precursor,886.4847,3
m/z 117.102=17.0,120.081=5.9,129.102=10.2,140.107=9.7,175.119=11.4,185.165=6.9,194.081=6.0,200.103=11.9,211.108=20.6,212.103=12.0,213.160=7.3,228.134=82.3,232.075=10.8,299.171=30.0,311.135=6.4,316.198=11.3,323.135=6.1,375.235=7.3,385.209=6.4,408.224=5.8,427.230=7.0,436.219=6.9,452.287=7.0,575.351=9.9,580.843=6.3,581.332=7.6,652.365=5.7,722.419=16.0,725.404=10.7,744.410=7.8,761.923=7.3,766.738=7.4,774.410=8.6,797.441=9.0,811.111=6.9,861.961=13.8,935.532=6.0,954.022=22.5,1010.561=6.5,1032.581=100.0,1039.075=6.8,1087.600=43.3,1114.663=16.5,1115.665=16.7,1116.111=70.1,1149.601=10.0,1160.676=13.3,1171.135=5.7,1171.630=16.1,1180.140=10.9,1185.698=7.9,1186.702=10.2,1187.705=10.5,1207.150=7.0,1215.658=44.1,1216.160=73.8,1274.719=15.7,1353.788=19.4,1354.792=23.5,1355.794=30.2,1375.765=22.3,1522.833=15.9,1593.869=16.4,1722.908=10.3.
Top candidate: VQAQGPGLK(prop)EAFTNKPNVFTVVTR
Match probability: 90%
Formula: C120H193N33O35 | Monoisotopic mass: 2656.4337 Da | Precursor error: -0.5 ppm | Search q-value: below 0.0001 | Source protein: Filamin-B (FLNB, O75369) | Residues: 1331-1354 | Taxon: Homo sapiens
Peak assignments: 120.081 Imm-F; 175.119 y(1); 200.103 QA internal; 211.108 b(2)-NH3; 212.103 PN internal; 228.134 b(2); 299.171 b(3); 375.235 y(3); 385.209 K(prop)EA internal; 427.230 b(4); 452.287 PGLK(prop) internal; 575.351 y(5); 580.843 y(10)^2; 581.332 PGLK(prop)E internal; 652.365 PGLK(prop)EA internal; 722.419 y(6); 761.923 y(13)^2; 797.441 y(14)^2; 861.961 b(16)^2; 935.532 b(9); 954.022 y(16)^2; 1010.561 y(17)^2; 1032.581 y(9); 1039.075 y(18)^2; 1087.600 y(19)^2; 1116.111 y(20)^2; 1160.676 y(10); 1171.135 y(21)-H2O^2; 1171.630 y(21)-NH3^2; 1180.140 y(21)^2; 1207.150 y(22)-NH3^2; 1215.658 y(22)^2; 1216.160 y(22)^2 isotope; 1274.719 y(11); 1375.765 y(12); 1522.833 y(13); 1593.869 y(14); 1722.908 b(16)

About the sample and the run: Species listed for the study: Escherichia coli and Homo sapiens. Conditions of this sample: strain: A549; material: cells; treatment: no fixation; dose: 1 mM labeling reagent; time: 30 min labeling; medium: Ham's F-12K with 10% FBS. The protease used was trypsin. The instrument was Orbitrap Eclipse, and the fragmentation method was HCD.